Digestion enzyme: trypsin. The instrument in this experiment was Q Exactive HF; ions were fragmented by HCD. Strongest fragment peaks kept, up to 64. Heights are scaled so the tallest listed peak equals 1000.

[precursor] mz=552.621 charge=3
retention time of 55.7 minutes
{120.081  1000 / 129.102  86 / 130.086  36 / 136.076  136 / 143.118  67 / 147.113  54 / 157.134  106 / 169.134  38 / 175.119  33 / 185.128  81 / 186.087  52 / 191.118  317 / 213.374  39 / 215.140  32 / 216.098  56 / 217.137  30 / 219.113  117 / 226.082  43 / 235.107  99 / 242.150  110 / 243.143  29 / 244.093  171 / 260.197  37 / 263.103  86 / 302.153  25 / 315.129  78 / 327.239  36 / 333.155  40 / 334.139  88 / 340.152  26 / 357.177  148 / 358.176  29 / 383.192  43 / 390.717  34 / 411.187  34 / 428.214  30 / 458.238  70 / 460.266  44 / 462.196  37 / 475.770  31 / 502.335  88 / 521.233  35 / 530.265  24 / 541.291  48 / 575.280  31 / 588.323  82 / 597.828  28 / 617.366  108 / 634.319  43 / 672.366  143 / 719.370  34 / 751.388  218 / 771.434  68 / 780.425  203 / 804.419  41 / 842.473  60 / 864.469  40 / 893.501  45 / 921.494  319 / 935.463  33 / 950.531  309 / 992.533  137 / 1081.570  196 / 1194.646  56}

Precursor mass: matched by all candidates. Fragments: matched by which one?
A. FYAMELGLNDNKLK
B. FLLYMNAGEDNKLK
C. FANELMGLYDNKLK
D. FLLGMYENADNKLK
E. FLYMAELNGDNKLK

The answer is C, FANELMGLYDNKLK. b and y ions with a match: 4 for A, 4 for B, 18 for C, 4 for D and 4 for E.

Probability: 99%
Ion assignments:
120.081	imm. F
129.102	y(1)-H2O
130.086	y(1)-NH3
136.076	imm. Y
147.113	y(1)
186.087	int AN
191.118	a(2)
216.098	int NE-CO
219.113	b(2)
226.082	int NE-H2O
243.143	int NK
244.093	int NE
260.197	y(2)
302.153	int LMG
315.129	int ANE
333.155	b(3)
357.177	int NEL
390.717	y(6)++
428.214	int ANEL
462.196	b(4)
475.770	y(8)++
502.335	y(4)
521.233	int YDNK
541.291	y(9)++
575.280	b(5)
597.828	y(10)++
617.366	y(5)
719.370	y(12)++
780.425	y(6)
893.501	y(7)
950.531	y(8)
1081.570	y(9)
1194.646	y(10)
Another precursor seems to contribute: LAGLYQWVR, 2+, precursor 553.31. Ions: y(1) 175.119, b(2) 185.128, b(3) 242.150, y(3) 460.266, y(4) 588.323, y(5) 751.388, y(6) 864.469, y(7) 921.494, y(8) 992.533